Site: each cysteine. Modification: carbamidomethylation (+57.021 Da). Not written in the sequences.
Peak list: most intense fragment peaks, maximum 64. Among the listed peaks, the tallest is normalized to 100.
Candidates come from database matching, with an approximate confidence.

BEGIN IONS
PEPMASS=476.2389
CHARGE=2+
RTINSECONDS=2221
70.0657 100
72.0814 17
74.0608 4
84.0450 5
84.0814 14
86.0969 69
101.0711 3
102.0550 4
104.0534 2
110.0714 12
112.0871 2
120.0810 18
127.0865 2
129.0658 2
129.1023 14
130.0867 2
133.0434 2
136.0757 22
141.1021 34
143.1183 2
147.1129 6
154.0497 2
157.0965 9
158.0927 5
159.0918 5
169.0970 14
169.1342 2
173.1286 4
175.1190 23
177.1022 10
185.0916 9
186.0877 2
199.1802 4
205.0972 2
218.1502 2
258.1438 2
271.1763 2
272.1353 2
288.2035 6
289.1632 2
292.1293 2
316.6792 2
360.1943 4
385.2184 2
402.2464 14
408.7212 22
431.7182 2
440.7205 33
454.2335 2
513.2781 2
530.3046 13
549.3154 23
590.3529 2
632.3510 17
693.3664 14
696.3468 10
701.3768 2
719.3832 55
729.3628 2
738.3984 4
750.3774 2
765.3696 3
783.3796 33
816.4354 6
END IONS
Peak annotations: 70.0657 [imm P]; 86.0969 [imm L/I]; 104.0534 [imm M]; 112.0871 [imm R-NH3]; 120.0810 [imm F]; 141.1021 [a2]; 157.0965 [internal PS-CO]; 158.0927 [y1-NH3]; 169.0970 [b2]; 175.1190 [y1]; 185.0916 [internal PS]; 271.1763 [y2-NH3]; 288.2035 [y2]; 385.2184 [y3-NH3]; 402.2464 [y3]; 408.7212 [y7-CH4SO++]; 431.7182 [y7-H2O++]; 440.7205 [y7++]; 549.3154 [y4]; 632.3510 [y5-CH4SO]; 696.3468 [y5]; 719.3832 [y6-CH4SO]; 765.3696 [y6-H2O]; 783.3796 [y6]; 816.4354 [y7-CH4SO]
Possible peptides:
#1 APSM[+15.9949]FNIR (very high)
Theoretical neutral mass: 950.4644 Da
Precursor error: -1.2 ppm
Share of listed intensity explained: 72%
Cleavages seen: 7 of 7
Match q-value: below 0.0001
Observed mass: 950.463 Da
Order not shown by the fragments: none

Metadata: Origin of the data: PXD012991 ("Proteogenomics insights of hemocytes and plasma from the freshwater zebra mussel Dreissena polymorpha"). Taxonomy: Dreissena polymorpha. The sample was digested using trypsin. The measurements were made on Q Exactive.